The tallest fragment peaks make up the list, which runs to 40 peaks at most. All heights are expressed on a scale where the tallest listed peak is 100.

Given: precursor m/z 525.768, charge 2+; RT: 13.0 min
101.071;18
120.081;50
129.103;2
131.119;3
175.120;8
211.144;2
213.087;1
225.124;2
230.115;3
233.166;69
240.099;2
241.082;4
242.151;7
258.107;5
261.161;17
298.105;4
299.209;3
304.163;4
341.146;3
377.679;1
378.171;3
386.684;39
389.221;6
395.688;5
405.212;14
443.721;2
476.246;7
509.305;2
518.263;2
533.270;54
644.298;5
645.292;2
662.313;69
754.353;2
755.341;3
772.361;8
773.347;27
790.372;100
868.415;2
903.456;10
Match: FLQEGATER
Confidence in the match: near certain
Modified residues: none
Elemental formula: C45H71N13O16
Calculated mass: 1049.5142 Da
Matched intensity: 94%
From protein: DNA-directed RNA polymerase subunit beta (rpoB, Q727C7)
Position in protein: 31-39
Measured neutral mass: 1049.521 Da
Peak identities:
101.071;18 (immonium Q)
120.081;50 (immonium F)
129.103;2 (unknown)
131.119;3 (unknown)
175.120;8 (y1+)
211.144;2 (unknown)
213.087;1 (unknown)
225.124;2 (unknown)
230.115;3 (y4-NH3++)
233.166;69 (a2+)
240.099;2 (int(QE-H2O))
241.082;4 (unknown)
242.151;7 (int(LQ))
258.107;5 (int(QE))
261.161;17 (b2+)
298.105;4 (unknown)
299.209;3 (unknown)
304.163;4 (y2+)
341.146;3 (unknown)
377.679;1 (unknown)
378.171;3 (unknown)
386.684;39 (y7-H2O++)
389.221;6 (b3+)
395.688;5 (y7++)
405.212;14 (y3+)
443.721;2 (y8-NH3++)
476.246;7 (y4+)
509.305;2 (unknown)
518.263;2 (b4+)
533.270;54 (y5+)
644.298;5 (y6-H2O+)
645.292;2 (y6-NH3+)
662.313;69 (y6+)
754.353;2 (unknown)
755.341;3 (unknown)
772.361;8 (y7-H2O+)
773.347;27 (y7-NH3+)
790.372;100 (y7+)
868.415;2 (unknown)
903.456;10 (y8+)

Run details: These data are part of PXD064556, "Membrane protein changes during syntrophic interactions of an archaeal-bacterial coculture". The study covers Nitratidesulfovibrio vulgaris str. Hildenborough and Methanococcus maripaludis S2. The protease used was trypsin. Instrument and fragmentation method: Orbitrap Exploris 480, HCD.